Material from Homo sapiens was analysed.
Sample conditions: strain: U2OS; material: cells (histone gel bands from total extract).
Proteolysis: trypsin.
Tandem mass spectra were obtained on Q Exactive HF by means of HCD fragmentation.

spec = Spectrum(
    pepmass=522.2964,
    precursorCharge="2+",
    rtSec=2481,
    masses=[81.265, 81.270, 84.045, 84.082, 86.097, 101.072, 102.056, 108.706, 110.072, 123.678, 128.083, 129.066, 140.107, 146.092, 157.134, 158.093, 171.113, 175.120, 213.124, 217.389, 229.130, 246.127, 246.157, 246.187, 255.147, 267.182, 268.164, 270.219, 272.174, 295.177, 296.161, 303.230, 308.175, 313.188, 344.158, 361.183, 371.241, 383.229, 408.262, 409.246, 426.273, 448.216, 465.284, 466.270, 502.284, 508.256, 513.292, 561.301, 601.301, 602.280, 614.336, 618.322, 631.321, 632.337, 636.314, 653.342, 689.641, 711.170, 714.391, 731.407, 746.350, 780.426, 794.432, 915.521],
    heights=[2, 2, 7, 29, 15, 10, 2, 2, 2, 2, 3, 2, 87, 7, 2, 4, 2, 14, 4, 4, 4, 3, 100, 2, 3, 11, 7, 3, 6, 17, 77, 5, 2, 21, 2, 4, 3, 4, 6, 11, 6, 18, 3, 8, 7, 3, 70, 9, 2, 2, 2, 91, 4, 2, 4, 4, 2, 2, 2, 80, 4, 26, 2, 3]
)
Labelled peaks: 175.120 [y1 +R], 246.157 [y2 +A], 361.183 [y3 +D], 448.216 [y4 +S], 561.301 [y5 +L], 618.322 [y6 +G], 731.407 [y7 +I], 915.521 [y8 +K[Propionyl]], 313.188 [b2 +QK[Propionyl]], 426.273 [b3 +I], 158.093 [y1-17], 229.130 [y2-17], 344.158 [y3-17], 601.301 [y6-17], 295.177 [b2-18], 296.161 [b2-17], 408.262 [b3-18], 409.246 [b3-17], 465.284 [b4-18], 466.270 [b4-17], 780.426 [b7-18], 101.072 [a1], 513.292 [p-18(2+)], 171.113 [internal-IG], 84.045 [imm(Q-17)], 86.097 [imm(L/I)]
Likeliest peptide: QK[Propionyl]IGLSDAR, probability 0.90
Modified residues: propionylation on K2 | Chemical formula: C44H78N14O15 | Explained intensity: 72% | Bonds covered: 8 of 8 | Protein: Polymerase delta-interacting protein 3 (POLDIP3, Q9BY77) | Position in protein: 58-66 | Species: Homo sapiens | Order taken from the database: none